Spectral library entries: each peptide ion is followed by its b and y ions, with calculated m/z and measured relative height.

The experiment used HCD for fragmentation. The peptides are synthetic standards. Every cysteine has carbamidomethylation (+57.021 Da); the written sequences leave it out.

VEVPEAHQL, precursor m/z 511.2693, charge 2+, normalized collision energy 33
229.118(1000) = b2, 694.352(560) = y6, 347.680(216) = y6 2+, 397.214(158) = y7 2+
397.219(158) = y3, 793.420(152) = y7, 468.257(94) = y4, 597.299(44) = y5
328.187(41) = b3, 260.160(34) = y2, 922.463(19) = y8, 132.102(7) = y1

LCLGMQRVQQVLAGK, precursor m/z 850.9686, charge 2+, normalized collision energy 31
275.171(1000) = y3, 607.810(937) = b10 2+, 204.134(888) = y2, 388.255(639) = y4
274.122(580) = b2, 657.344(569) = b11 2+, 1426.766(524) = b12, 1313.682(482) = b11
1314.731(369) = y12, 147.113(350) = y1, 1086.555(328) = b9, 1497.803(310) = b13
1214.613(292) = b10, 714.411(281) = y13 2+, 794.427(213) = y14 2+, 958.496(204) = b8
543.781(111) = b9 2+, 1554.824(93) = b14, 387.206(88) = b3, 998.611(77) = y9
1126.669(76) = y10, 749.405(73) = b13 2+, 703.327(71) = b6, 575.268(57) = b5

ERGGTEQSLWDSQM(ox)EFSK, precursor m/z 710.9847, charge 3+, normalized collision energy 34
845.375(1000) = b8, 958.459(943) = b9, 630.284(843) = b6, 630.286(843) = b11 2+
987.409(669) = y8, 923.402(583) = y16 2+, 1173.488(500) = y9, 758.343(444) = b7
872.382(436) = y7, 234.145(404) = y2, 381.213(341) = y3, 657.291(285) = y5
147.113(280) = y1, 510.256(261) = y4, 501.242(241) = b5, 572.773(188) = b10 2+
423.191(178) = b8 2+, 785.350(140) = y6, 379.675(104) = b7 2+, 286.151(104) = b2
1144.538(94) = b10, 400.194(77) = b4, 1259.565(75) = b11, 315.646(58) = b6 2+
1286.572(38) = y10, 587.248(26) = y9 2+, 436.695(26) = y7 2+

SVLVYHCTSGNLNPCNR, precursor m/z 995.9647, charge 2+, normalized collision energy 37
300.192(1000) = b3, 1292.547(850) = y11, 187.108(812) = b2, 1132.516(410) = y10
546.245(406) = y4, 1429.606(387) = y12, 1592.669(196) = y13, 175.119(158) = y1
1031.469(155) = y9, 399.260(148) = b4, 660.288(144) = y5, 715.307(119) = y12 2+

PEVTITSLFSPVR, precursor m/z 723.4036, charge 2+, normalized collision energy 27
906.504(1000) = y8, 227.103(777) = b2, 326.171(544) = b3, 1120.636(506) = y10
805.457(381) = y7, 1219.704(362) = y11, 1019.588(288) = y9, 605.341(271) = y5
427.219(269) = b4, 458.272(264) = y4, 540.303(155) = b5, 718.425(152) = y6
371.240(140) = y3, 641.350(101) = b6, 175.119(99) = y1, 1348.747(59) = y12
988.535(57) = b9

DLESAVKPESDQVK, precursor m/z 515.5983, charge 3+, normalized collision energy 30
515.282(1000) = y9 2+, 658.838(804) = y12 2+, 802.394(693) = y7, 594.317(687) = y11 2+
229.118(399) = b2, 465.748(269) = y8 2+, 147.113(214) = y1, 550.801(132) = y10 2+
401.701(96) = y7 2+, 930.489(93) = y8, 358.161(72) = b3, 576.299(51) = y5
715.380(50) = y13 2+, 374.240(42) = y3, 246.181(40) = y2

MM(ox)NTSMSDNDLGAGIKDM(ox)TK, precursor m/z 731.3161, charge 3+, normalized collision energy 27
957.433(1000) = y18 2+, 849.887(621) = y16 2+, 740.851(493) = y14 2+, 279.083(392) = b2
806.371(254) = y15 2+, 900.411(252) = y17 2+, 936.482(179) = y9, 494.174(129) = b4
639.822(115) = y12 2+, 468.745(114) = y9 2+, 1030.950(106) = y19 2+, 808.423(93) = y7
510.223(92) = y4, 147.113(91) = y1, 638.318(87) = y5, 393.126(84) = b3
525.287(79) = y10 2+

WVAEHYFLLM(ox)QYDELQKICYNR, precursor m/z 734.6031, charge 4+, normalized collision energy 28
815.388(1000) = y12 2+, 888.906(999) = y13 2+, 751.359(788) = y11 2+, 669.827(711) = y10 2+
884.086(692) = y20 3+, 1046.509(665) = b8, 725.340(500) = y5, 853.435(364) = y6
917.109(344) = y21 3+, 286.155(329) = b2, 175.119(316) = y1, 592.940(311) = y13 3+
612.256(309) = y4, 945.448(282) = y14 2+, 981.493(271) = y7, 933.425(259) = b7
1159.594(233) = b9, 547.792(184) = y8 2+, 523.758(184) = b8 2+, 452.225(136) = y3
817.393(129) = y18 3+, 467.216(120) = b7 2+, 427.221(115) = y6 2+, 623.294(109) = b5

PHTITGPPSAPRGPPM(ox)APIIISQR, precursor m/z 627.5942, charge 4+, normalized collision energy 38
616.378(1000) = y5, 235.119(861) = b2, 826.515(656) = y7, 503.294(601) = y4
635.339(566) = b13 2+, 607.320(533) = b6, 390.210(341) = y3, 729.462(300) = y6
175.119(214) = y1, 413.761(147) = y7 2+, 336.167(139) = b3, 897.552(136) = y8
352.690(120) = b7 2+, 902.499(118) = y17 2+, 841.428(109) = b17 2+, 774.938(88) = y14 2+
805.909(80) = b16 2+, 550.298(74) = b5, 449.251(66) = b4, 683.865(61) = b14 2+
423.895(54) = b13 3+, 303.178(52) = y2, 853.972(42) = y16 2+, 758.419(41) = y22 3+
704.373(30) = b7, 732.391(29) = b15 2+, 304.164(25) = b6 2+, 959.495(25) = b10
634.352(22) = y18 3+, 401.216(20) = b8 2+, 444.732(15) = b9 2+, 480.251(15) = b10 2+
946.496(14) = b19 2+, 488.597(12) = b15 3+, 537.608(11) = b16 3+, 456.246(11) = b14 3+

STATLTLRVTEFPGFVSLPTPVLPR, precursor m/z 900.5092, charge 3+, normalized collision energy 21
779.477(1000) = y7, 1320.716(291) = b12, 811.433(253) = b15 2+, 979.594(242) = y9
860.967(228) = b16 2+, 1173.647(125) = b11, 690.406(124) = y13 2+, 904.483(102) = b17 2+
737.899(71) = b14 2+, 390.242(69) = y7 2+, 1078.662(64) = y10, 961.025(61) = b18 2+
763.940(47) = y14 2+, 892.561(47) = y8, 1044.605(41) = b10, 272.172(41) = y2
709.388(39) = b13 2+, 1379.805(36) = y13, 828.461(32) = y15 2+, 291.192(30) = y5 2+